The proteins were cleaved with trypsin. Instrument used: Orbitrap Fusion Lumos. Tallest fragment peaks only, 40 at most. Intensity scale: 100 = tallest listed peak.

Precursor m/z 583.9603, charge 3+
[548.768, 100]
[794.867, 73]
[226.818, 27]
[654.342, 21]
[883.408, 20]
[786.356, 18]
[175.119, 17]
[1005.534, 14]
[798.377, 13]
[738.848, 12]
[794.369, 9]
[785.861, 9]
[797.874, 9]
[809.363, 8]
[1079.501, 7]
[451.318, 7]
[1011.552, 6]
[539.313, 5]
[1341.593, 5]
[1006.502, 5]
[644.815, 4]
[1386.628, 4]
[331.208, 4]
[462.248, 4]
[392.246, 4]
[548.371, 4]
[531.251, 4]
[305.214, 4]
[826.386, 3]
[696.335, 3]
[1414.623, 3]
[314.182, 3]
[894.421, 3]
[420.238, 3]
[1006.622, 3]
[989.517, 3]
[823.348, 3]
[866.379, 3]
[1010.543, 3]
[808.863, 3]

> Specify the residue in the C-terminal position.
The residue is arginine (R).

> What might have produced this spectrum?
[+304.2071]-SFDGRGNYSMGVR 99%

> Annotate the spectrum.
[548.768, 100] y10(2+)
[794.867, 73] none
[226.818, 27] none
[654.342, 21] b3
[883.408, 20] y8
[786.356, 18] none
[175.119, 17] y1
[1005.534, 14] none
[798.377, 13] none
[738.848, 12] b11(2+)
[794.369, 9] none
[785.861, 9] none
[797.874, 9] none
[809.363, 8] y7-17
[1079.501, 7] y10-17
[451.318, 7] none
[1011.552, 6] none
[539.313, 5] b2
[1341.593, 5] y12-17
[1006.502, 5] none
[644.815, 4] b9(2+)
[1386.628, 4] none
[331.208, 4] y3
[462.248, 4] y4
[392.246, 4] b1
[548.371, 4] none
[531.251, 4] none
[305.214, 4] cleaved tag
[826.386, 3] y7
[696.335, 3] none
[1414.623, 3] none
[314.182, 3] y3-17
[894.421, 3] none
[420.238, 3] none
[1006.622, 3] none
[989.517, 3] none
[823.348, 3] none
[866.379, 3] y8-17
[1010.543, 3] none
[808.863, 3] none

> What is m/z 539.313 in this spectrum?
Peak m/z 539.313 -> b2: the first 2 residues (SF), charge 1+.

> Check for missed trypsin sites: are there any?
missed=1; after R5.